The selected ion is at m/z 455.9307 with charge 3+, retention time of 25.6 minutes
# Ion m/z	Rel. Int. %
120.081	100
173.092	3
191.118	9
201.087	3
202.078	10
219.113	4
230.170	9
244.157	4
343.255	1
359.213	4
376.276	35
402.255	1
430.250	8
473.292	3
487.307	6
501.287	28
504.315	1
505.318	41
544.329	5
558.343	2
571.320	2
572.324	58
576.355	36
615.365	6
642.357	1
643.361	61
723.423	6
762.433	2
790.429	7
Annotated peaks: 120.081 F immonium | 643.361 b5 | 572.324 b4 | 505.318 y2 | 576.355 y3 | 376.276 y1 | 501.287 b3 | 230.170 intact tag | 191.118 internal-AF-CO | 430.250 b2 | 790.429 b6 | 487.307 y2-H2O | 723.423 y4 | 615.365 a5 | 544.329 a4 | 359.213 b1 | 219.113 internal-AF | 244.157 y2-H2O^2 | 173.092 internal-AE-CO | 473.292 a3 | 201.087 internal-AE | 762.433 a6 | 558.343 y3-H2O | 402.255 a2
Top hit: (+229.16)-EAAAAFAEK(+229.16)
Probability correct: 0.99
PTMs: a TMT 6/10/11-plex tag on the N-terminus and a TMT 6/10/11-plex tag on K9
Precursor error: -0.2 ppm
Intensity explained: 97%
Bond coverage: 8 of 8
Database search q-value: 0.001

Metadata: Source organism: Chryseobacterium sp. P567. The proteins underwent trypsin digestion. Fragmentation by HCD; spectra measured on Orbitrap Exploris 480.